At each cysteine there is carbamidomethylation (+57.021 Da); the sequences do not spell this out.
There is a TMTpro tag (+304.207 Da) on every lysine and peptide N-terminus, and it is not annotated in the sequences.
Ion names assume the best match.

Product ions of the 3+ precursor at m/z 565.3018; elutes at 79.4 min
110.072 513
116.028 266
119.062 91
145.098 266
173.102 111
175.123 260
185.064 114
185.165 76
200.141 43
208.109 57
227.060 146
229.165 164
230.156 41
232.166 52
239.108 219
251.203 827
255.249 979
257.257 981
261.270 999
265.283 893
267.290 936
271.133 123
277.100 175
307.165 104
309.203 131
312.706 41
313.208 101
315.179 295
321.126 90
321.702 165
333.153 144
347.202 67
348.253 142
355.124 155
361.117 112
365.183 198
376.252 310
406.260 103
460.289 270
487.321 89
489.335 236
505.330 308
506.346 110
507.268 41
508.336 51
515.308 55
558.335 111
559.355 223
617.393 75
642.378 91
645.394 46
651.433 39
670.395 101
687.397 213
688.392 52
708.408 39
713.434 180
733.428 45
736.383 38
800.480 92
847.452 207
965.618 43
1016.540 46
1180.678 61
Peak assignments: 347.20 y3 | 460.29 y4 | 559.36 y5 | 376.25 b1 | 489.34 b2 | 617.39 b3 | 847.45 b5 | 670.40 y6-17 | 348.25 a1
Candidates, best first:
1. AIQDDCQVITAR (prob. 90%)
Theoretical neutral mass: 1692.8790 Da
Error: +2.7 ppm
Backbone bonds with an ion: 7 of 11
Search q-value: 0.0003
Source protein: Vacuolar protein sorting-associated protein 51 homolog (Vps51, A0A8C2QF95)
Neutral mass: 1692.884 Da

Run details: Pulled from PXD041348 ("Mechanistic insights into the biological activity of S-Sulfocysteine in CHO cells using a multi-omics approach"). The sample was prepared from Cricetulus griseus. Cell pellets lysed in RIPA, reduced/alkylated, on-bead trypsin digestion (KingFisher), TMTpro 16plex labeling, mixed, high-pH reversed-phase fractionation; nanoLC on Aurora C18 column with timsTOF Pro in DDA-PASEF positive mode. The enzyme used for digestion was trypsin. The spectra were recorded on timsTOF Pro.